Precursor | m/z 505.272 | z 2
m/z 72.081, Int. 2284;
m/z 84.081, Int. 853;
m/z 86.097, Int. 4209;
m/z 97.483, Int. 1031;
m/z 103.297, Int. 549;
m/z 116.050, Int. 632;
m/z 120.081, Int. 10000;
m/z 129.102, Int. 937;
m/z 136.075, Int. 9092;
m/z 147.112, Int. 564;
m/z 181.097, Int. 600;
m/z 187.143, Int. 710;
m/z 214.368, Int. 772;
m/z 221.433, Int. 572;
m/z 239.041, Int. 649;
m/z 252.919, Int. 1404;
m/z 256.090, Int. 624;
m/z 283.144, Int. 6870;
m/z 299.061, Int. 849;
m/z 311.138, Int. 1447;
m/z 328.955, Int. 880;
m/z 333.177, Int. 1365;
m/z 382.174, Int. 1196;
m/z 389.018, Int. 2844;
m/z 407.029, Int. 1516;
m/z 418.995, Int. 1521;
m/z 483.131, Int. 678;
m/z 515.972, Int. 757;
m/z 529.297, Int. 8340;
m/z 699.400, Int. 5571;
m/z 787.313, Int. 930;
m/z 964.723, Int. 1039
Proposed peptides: {"FYAVPVGEK": "95%"}
Mods: none
Molecular formula: C49H72N10O13
Cleavages seen: 5 of 8
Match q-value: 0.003
Peak assignments: 72.081 (imm. V), 84.081 (imm. K-NH3), 120.081 (imm. F), 129.102 (y1-H2O), 136.075 (imm. Y), 147.112 (y1), 283.144 (a2), 311.138 (b2), 333.177 (y3), 382.174 (b3), 529.297 (y5), 699.400 (y7)

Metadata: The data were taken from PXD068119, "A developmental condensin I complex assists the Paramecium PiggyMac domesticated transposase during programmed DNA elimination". The analysed material came from Paramecium tetraurelia. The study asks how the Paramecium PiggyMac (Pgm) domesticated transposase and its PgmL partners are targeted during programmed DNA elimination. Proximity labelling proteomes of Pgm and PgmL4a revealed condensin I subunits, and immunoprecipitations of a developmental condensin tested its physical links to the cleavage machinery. Proximity-labelled proteins separated in gel; plugs destained, reduced (DTT), alkylated (IAA), trypsin digested, ZipTip desalted; nano-LC C18 98-min gradient on Q Exactive Plus, positive mode, Top20 HCD DDA. The proteins were cleaved with trypsin.